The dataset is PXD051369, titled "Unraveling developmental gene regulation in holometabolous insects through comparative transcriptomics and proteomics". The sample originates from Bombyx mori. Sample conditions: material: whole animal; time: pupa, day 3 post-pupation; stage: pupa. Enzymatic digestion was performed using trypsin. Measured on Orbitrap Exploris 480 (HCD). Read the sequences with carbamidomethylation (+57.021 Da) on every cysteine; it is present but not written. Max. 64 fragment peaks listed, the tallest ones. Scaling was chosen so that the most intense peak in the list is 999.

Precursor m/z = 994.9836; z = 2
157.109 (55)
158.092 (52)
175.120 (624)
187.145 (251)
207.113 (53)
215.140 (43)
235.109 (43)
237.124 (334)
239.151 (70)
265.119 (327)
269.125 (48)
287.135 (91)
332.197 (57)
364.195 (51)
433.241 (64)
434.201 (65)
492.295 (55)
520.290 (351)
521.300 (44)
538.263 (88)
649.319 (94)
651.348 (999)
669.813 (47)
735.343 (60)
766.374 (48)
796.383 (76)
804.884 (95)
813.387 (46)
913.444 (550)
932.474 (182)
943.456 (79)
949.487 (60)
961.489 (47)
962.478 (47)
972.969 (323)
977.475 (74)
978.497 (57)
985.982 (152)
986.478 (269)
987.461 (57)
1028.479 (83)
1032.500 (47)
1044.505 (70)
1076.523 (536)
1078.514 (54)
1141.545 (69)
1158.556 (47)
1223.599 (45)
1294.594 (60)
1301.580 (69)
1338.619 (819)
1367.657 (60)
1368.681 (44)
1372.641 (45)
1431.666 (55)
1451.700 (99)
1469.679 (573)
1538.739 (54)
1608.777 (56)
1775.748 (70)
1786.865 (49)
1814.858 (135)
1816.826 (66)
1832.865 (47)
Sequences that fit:
1) TYVRPACLDFDISFER, probability 99%
Molecular formula: C89H133N23O27S; Calculated monoisotopic mass: 1987.9462 Da; Precursor error: +3.2 ppm; Intensity explained: 74%; Bond coverage: 12 of 15; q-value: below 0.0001; Neutral mass: 1987.953 Da
Peaks accounted for: y1-H2O (157.109), y1-NH3 (158.092), y1 (175.120), int. SF-CO (207.113), int. SF (235.109), a2 (237.124), b2 (265.119), y2-NH3 (287.135), y3-NH3 (434.201), a4 (492.295), b4 (520.290), y4 (538.263), y5 (651.348), b11 2+ (669.813), y12 2+ (735.343), y6 (766.374), y13-NH3 2+ (804.884), y13 2+ (813.387), y7 (913.444), b8 (961.489), precursor-H2O 2+ (985.982), precursor-NH3 2+ (986.478), y8 (1028.479), b9 (1076.523), y9 (1141.545), b10 (1223.599), y10 (1301.580), b11 (1338.619), b12 (1451.700), y12 (1469.679), b13 (1538.739), b15 (1814.858)